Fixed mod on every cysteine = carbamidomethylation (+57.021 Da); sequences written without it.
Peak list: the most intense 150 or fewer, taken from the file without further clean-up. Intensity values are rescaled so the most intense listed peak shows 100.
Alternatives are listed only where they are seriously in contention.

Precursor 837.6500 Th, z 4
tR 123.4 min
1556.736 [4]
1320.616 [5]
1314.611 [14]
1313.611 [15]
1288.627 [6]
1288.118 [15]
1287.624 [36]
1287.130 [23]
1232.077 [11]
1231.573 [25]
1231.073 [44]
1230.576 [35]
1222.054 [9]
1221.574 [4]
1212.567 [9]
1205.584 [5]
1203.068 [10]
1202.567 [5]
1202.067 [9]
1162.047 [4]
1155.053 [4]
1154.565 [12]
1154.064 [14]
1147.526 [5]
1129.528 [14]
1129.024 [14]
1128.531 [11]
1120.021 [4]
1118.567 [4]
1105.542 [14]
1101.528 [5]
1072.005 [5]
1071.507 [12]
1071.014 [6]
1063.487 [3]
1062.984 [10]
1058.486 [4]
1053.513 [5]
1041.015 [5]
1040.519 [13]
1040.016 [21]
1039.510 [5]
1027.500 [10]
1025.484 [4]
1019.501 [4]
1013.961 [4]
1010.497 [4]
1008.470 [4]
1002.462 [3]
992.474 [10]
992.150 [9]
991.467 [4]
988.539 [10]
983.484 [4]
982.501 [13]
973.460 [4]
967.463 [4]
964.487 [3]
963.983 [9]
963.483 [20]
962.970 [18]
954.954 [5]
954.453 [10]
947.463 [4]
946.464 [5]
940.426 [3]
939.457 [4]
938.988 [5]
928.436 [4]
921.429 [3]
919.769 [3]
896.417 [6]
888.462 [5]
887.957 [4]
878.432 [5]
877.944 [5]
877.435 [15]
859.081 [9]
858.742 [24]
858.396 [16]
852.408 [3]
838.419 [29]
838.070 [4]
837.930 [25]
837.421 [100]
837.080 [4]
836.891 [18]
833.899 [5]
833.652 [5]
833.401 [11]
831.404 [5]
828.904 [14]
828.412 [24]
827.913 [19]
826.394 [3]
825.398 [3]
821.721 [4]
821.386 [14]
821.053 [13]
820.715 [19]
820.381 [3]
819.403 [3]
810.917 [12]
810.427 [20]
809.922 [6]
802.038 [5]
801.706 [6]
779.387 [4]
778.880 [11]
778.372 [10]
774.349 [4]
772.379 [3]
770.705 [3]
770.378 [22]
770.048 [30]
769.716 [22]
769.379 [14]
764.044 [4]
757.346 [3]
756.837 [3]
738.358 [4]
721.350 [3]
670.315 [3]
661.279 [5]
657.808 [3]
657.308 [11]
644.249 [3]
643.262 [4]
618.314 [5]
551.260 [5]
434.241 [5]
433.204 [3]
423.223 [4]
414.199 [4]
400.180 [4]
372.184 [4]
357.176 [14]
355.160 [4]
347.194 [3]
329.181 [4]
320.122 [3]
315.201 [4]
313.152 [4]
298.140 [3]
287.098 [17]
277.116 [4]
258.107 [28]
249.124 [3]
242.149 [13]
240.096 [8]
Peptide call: TSSVGNDILGFDSEGNVVNKPDSHGGSLEWTK selected as M+1 (very likely)
Modified residues: none
Chemical formula: C143H220N40O53
Explained intensity: 48%
Measured neutral mass: 3346.571 Da (M+1 peak)
Interpreted peaks: y3 = 434.241, y8 = 877.435, y10 = 1101.528, y10(2+) = 551.260, y12 = 1313.611, y12(2+) = 657.308, y13(2+) = 721.350, y14(2+) = 778.372, y15(2+) = 827.913, y18(2+) = 962.970, y19(2+) = 1027.500, y20(2+) = 1071.014, y21(2+) = 1128.531, y22(2+) = 1202.067, y22(3+) = 801.706, y23(2+) = 1230.576, y23(3+) = 820.715, y24(2+) = 1287.130, y24(3+) = 858.396, y28(3+) = 991.467, y30(3+) = 1053.513, b7 = 661.279, b8 = 774.349, y14-18(2+) = 769.379, y15-17(2+) = 819.403, y18-17(2+) = 954.453, y21-17(2+) = 1120.021, y23-18(2+) = 1221.574, y23-17(2+) = 1222.054, b3-18 = 258.107, b4-18 = 357.176, b5-18 = 414.199, b7-18 = 643.262, b7-17 = 644.249, b8-17 = 757.346, b20-18(2+) = 1008.470, internal GND = 287.098, internal GFD = 320.122, internal GNDI = 400.180, internal LGFD = 433.204, y12(2+) 13C = 657.808, y14(2+) 13C = 778.880, y14(2+) 13C2 = 779.387, y22(3+) 13C = 802.038, y23(3+) 13C = 821.053, y23(3+) 13C2 = 821.386, y23(3+) 13C3 = 821.721, y15(2+) 13C = 828.412, y8 13C = 878.432, y18-17(2+) 13C = 954.954, y20(2+) 13C = 1071.507, y20(2+) 13C2 = 1072.005, y21(2+) 13C = 1129.024, y21(2+) 13C2 = 1129.528, y22(2+) 13C = 1202.567, y22(2+) 13C2 = 1203.068, y23(2+) 13C = 1231.073, y23(2+) 13C2 = 1231.573, y23(2+) 13C3 = 1232.077, y24(2+) 13C = 1287.624, y24(2+) 13C2 = 1288.118, y24(2+) 13C3 = 1288.627, y12 13C = 1314.611

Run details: Material from Homo sapiens was analysed. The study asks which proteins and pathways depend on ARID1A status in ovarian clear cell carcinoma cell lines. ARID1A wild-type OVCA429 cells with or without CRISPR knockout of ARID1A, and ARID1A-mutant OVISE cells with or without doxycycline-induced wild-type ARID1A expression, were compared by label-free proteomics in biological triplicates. Sample details: material: cultured cells; medium: RPMI 1640 with 10% fetal calf serum. The proteins underwent trypsin digestion. Ions fragmented via HCD.